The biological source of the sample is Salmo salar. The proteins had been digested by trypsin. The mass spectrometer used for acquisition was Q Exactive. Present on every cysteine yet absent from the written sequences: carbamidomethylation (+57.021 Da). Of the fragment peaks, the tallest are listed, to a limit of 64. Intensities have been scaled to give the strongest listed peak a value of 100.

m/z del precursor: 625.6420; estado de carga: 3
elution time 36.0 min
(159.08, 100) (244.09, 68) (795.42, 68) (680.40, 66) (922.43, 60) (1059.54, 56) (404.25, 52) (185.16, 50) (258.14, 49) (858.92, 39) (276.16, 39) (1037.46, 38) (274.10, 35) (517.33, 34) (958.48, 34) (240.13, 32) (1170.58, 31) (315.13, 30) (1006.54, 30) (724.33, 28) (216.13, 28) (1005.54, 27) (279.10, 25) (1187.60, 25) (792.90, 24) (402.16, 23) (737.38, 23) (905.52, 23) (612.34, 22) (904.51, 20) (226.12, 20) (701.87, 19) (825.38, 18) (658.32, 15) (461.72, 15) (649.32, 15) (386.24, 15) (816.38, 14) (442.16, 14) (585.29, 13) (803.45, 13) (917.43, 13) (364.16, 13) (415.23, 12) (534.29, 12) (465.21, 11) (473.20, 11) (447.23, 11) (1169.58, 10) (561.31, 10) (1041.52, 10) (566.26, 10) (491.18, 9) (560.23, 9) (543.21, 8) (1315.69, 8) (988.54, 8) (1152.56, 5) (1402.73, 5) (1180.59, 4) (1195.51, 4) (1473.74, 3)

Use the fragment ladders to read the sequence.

The neutral mass is 1873.904 Da for the 3+ precursor at m/z 625.6420.

y series read C-terminus first; origin at water plus a proton (19.018):
y2 276.16: +257.14 = a mass that would fit E + K, or R + T
y3 404.25: +128.09 = K
y4 517.33: +113.08 = L/I
y5 680.40: +163.07 = Y
y6 795.42: +115.02 = D
y7 958.48: +163.06 = Y
y8 1059.54: +101.06 = T
y9 1187.60: +128.06 = Q
y10 1315.69: +128.09 = K
y11 1402.73: +87.04 = S
What is left from the last y ion to MH+: 472.18 = a stretch of undetermined residues

b series, N-terminal end first, starting from the mass of a proton (1.007):
b2 159.08: +158.07 = a mass that would fit A + S, or G + T
b3 274.10: +115.02 = D
b4 402.16: +128.06 = Q
b5 473.20: +71.04 = A
b6 560.23: +87.03 = S
b8 816.38: +256.15 = a mass that would fit K + Q
b9 917.43: +101.05 = T
b11 1195.51: +278.08 = a mass that would fit D + Y, or M + M(+15.99)

These steps get as far as <gap 158.07>DQASKQTYDYLK<gap 257.14>, leaving the gaps open. L stands for leucine or isoleucine, which have the same mass.

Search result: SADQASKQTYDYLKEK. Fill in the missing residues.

SA accounts for the 158.07 gap (calc. 158.069).
EK accounts for the 257.14 gap (calc. 257.138).
Its calculated mass is 1873.906 Da, and the precursor gives 1873.904.

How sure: 99%
Peak assignments:
- b2, 159.08
- int. DQ, 244.09
- y6, 795.42
- y5, 680.40
- y8, 1059.54
- y3, 404.25
- y2-18, 258.14
- y14^2, 858.92
- y2, 276.16
- b3, 274.10
- y4, 517.33
- y7, 958.48
- y9-17, 1170.58
- int. ADQ, 315.13
- int. SK, 216.13
- int. YD, 279.10
- y9, 1187.60
- y13-17^2, 792.90
- b4, 402.16
- y12^2, 737.38
- y11^2, 701.87
- y3-18, 386.24
- b8, 816.38
- int. YDY, 442.16
- y9-18^2, 585.29
- b9, 917.43
- int. QASK, 415.23
- int. YLKE, 534.29
- b5, 473.20
- y9-18, 1169.58
- y8-18, 1041.52
- b6, 560.23
- b6-17, 543.21
- y10, 1315.69
- y11, 1402.73
- b11, 1195.51
- y12, 1473.74